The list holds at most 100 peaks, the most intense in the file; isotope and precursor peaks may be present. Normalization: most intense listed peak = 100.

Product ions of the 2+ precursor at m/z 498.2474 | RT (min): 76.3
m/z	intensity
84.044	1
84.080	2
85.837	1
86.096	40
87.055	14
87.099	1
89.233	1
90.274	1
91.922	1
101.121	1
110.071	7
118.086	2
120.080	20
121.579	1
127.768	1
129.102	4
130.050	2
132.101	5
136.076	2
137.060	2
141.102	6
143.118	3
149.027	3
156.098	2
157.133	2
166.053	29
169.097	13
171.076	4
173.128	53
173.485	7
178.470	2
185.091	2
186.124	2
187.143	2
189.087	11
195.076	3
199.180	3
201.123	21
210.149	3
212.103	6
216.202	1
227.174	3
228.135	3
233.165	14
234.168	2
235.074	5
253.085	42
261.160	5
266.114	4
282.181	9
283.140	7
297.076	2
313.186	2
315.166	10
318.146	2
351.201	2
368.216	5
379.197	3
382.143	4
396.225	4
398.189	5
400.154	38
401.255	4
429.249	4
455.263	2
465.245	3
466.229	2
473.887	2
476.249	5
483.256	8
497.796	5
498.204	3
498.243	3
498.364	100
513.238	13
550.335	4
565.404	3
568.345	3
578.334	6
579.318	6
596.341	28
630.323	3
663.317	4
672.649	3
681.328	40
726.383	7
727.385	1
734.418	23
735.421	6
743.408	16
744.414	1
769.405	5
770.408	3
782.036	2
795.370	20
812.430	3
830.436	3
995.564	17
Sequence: SLNPALFSM[Oxidation] - 0.99
Modified residues: oxidation on M9; Precursor mass error: +0.9 ppm; Bonds covered: 6 of 8; From protein: Bromodomain adjacent to zinc finger domain protein 2A (BAZ2A, Q9UIF9); Protein's organism: Homo sapiens
Annotation: a2 at 173.128; y2 at 253.085; immonium L/I at 86.096; y6 at 681.328; y3 at 400.154; y1 at 166.053; b6 at 596.341; b2 at 201.123; immonium F at 120.080; y7 at 795.370; b7 at 743.408; internal LF-CO at 233.165; immonium N at 87.055; y4 at 513.238; internal PA at 169.097; y2-CH4SO at 189.087; b3 at 315.166; internal PAL at 282.181; b5 at 483.256; internal NPA at 283.140; b7-NH3 at 726.383; b6-NH3 at 579.318; internal NP at 212.103; b6-H2O at 578.334; internal PA-CO at 141.102; y2-H2O at 235.074; internal LF at 261.160; internal LNPA at 396.225; y6-H2O at 663.317; internal PALF at 429.249; y3-H2O at 382.143; b5-H2O at 465.245; a6 at 568.345; prec 2+ at 498.243; b8 at 830.436; b8-H2O at 812.430; internal LN at 228.135; a5 at 455.263; internal LF-CO 13C at 234.168; b5-NH3 at 466.229; b7 13C at 744.414; immonium L/I 13C at 87.099; b7-NH3 13C at 727.385

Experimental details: The sample was taken from Homo sapiens. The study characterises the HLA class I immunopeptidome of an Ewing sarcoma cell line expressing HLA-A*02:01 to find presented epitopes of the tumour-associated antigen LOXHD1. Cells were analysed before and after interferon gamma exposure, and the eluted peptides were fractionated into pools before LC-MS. Recorded for this sample: run type: fraction series; strain: SK-N-MC expressing HLA-A*02:01; material: cells; health: Ewing sarcoma; treatment: untreated; extract: HLA class I peptides (bb7.2 immunoprecipitation); fraction: 10. No protease was added before measurement. Tandem mass spectra were obtained on Orbitrap Fusion.